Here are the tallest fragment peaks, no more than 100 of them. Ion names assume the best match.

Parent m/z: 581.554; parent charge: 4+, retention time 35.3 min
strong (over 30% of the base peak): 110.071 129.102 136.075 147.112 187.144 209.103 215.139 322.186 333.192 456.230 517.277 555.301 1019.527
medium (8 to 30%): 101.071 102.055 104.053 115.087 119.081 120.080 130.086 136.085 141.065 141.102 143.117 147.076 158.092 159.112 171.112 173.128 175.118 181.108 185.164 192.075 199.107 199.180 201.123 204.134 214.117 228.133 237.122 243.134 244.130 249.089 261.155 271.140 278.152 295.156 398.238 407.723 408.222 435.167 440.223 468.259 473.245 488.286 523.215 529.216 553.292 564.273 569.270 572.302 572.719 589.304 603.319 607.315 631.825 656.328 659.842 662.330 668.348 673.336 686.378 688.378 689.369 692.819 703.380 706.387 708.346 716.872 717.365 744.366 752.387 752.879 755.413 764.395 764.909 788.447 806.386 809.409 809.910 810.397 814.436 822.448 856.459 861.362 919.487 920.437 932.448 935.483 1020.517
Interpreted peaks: y1 +R (175.12), y4 +GHS (456.23), y5 +V (555.30), y5^2 (278.15), y7 +SL (755.41), y8 +T (856.46), y9 +Y (1019.53), y11^2 +GK[GG] (659.84), y12^2 +N (716.87), y13^2 +A (752.39), y14^2 +N (809.41), b2 +AH (209.10), b3 +L (322.19), b6 +PTS (607.32), b7 +V (706.39), y1-NH3 (158.09), y12-NH3^2 (708.35), b6-H2O (589.30), b6-H2O^2 (295.16), b7-H2O (688.38), a2 (181.11), int GK[GG]YT (564.27), immonium H (110.07), immonium Y (136.08), y14^2+i (809.91)
Match: AHLPTSVNANGK[GG]YTSLVGHSR (99%)
PTMs: a diglycine remnant of ubiquitin on K12 | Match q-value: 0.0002 | Neutral mass: 2322.187 Da | Order taken from the database: A1-H2, P4-S6, G11-K12, S15-L16, G18-S20

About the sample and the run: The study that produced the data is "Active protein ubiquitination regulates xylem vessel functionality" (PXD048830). The origin of the sample is Arabidopsis thaliana. Arabidopsis seedlings carrying inducible VND7-VP16-GR, vector control, and seiv6 or seiv9 suppressor mutants were treated with dexamethasone or DMSO for 6 h. Ubiquitinated peptides were enriched and profiled to see how VND7 induction changes ubiquitination and how seiv mutations disturb it. The sample: material: seedling; treatment: dexamethasone (DEX); dose: 10 uM; time: 6 h; medium: Murashige and Skoog medium; extract: ubiquitin remnant (K-ε-GG) peptide immunoprecipitation. Protease for the digest: trypsin. Instrument: Q Exactive Plus, HCD.